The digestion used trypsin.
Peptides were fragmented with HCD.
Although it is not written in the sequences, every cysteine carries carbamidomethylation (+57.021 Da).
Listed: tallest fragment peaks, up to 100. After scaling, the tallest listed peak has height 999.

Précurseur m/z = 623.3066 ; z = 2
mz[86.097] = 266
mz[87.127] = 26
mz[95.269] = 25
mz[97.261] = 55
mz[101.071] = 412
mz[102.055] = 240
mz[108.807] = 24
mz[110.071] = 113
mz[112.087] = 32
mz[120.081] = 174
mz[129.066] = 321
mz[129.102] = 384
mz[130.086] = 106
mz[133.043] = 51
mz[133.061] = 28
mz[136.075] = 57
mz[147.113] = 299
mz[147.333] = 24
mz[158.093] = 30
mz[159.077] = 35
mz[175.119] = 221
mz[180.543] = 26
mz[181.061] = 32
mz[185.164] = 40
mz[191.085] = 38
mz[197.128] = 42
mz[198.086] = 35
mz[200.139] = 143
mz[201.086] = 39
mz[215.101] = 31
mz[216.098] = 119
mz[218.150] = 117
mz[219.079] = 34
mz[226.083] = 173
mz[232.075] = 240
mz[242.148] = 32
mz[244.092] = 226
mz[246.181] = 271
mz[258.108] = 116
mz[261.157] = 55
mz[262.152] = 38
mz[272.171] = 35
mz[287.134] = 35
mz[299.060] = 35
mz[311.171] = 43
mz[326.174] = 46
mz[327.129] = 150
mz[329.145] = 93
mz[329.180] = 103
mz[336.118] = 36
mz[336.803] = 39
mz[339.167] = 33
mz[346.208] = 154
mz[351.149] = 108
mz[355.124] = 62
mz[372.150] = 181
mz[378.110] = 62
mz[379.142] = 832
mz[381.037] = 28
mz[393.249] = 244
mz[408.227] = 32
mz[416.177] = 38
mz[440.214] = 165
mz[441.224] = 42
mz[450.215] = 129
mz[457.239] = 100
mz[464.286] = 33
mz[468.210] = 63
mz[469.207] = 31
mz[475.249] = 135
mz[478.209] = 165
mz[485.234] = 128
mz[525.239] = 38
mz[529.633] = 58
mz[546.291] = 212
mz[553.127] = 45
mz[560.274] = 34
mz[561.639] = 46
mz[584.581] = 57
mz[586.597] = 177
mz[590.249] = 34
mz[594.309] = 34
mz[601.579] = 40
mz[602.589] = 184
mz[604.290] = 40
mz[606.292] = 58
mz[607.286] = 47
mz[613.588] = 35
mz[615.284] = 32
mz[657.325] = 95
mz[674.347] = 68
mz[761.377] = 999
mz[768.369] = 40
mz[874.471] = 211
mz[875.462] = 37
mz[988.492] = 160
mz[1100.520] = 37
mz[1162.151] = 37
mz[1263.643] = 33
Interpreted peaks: 147.11: y(1); 218.15: y(2); 346.21: y(3); 475.25: y(4); 546.29: y(5); 674.35: y(6); 874.47: y(8); 988.49: y(9); 129.07: b(2); 258.11: b(3); 372.15: b(4); 129.10: y(1)-H2O; 130.09: y(1)-NH3; 200.14: y(2)-H2O; 329.18: y(3)-NH3; 457.24: y(4)-H2O; 657.33: y(6)-NH3; 1100.52: y(10)-NH3; 355.12: b(4)-NH3; 101.07: a(2); 329.15: internal-QAE; 102.06: immonium E
Best hit: GAENVTQAEQAK (confident)
Explained intensity: 34% | Bond coverage: 9 of 11 | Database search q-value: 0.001 | Measured neutral mass: 1244.599 Da